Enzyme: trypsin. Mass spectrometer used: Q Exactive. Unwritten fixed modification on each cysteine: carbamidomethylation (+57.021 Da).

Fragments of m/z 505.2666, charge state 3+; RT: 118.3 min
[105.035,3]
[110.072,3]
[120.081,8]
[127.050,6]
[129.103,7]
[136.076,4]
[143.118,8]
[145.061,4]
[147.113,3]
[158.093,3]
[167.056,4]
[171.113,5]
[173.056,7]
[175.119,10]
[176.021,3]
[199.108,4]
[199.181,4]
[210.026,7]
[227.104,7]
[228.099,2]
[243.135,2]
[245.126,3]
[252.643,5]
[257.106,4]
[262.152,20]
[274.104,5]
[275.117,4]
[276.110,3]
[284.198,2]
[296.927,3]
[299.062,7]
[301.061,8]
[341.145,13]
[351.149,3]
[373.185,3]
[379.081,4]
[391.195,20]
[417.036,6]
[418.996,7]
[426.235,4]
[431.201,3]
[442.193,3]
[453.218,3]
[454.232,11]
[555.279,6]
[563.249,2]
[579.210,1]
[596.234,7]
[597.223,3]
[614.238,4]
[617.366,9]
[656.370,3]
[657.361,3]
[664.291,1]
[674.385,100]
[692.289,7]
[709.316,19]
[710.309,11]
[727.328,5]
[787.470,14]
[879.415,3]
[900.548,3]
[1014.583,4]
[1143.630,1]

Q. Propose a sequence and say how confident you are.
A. GDTPENLIGLLESR
Estimated confidence: confident
Alternative assignments: none found

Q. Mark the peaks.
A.
mz,ion
143.118,IG-CO internal
145.061,a2
158.093,y1-NH3
171.113,IG internal
173.056,b2
175.119,y1
199.108,TP internal
227.104,PE internal
243.135,LE internal
245.126,y2-NH3
252.643,y4 2+
262.152,y2
274.104,b3
284.198,LIG internal
341.145,PEN internal
373.185,y3-H2O
391.195,y3
442.193,TPEN internal
454.232,PENL internal
596.234,b6-H2O
614.238,b6
617.366,y5
656.370,y6-H2O
657.361,y6-NH3
674.385,y6
709.316,b7-H2O
727.328,b7
787.470,y7
879.415,b9-H2O
900.548,y8
1143.630,y10

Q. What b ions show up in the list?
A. b2, b3, b6 and b7.

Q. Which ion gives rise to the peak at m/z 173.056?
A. The signal at m/z 173.056 is annotated b2: the first 2 residues (GD), charge 1+.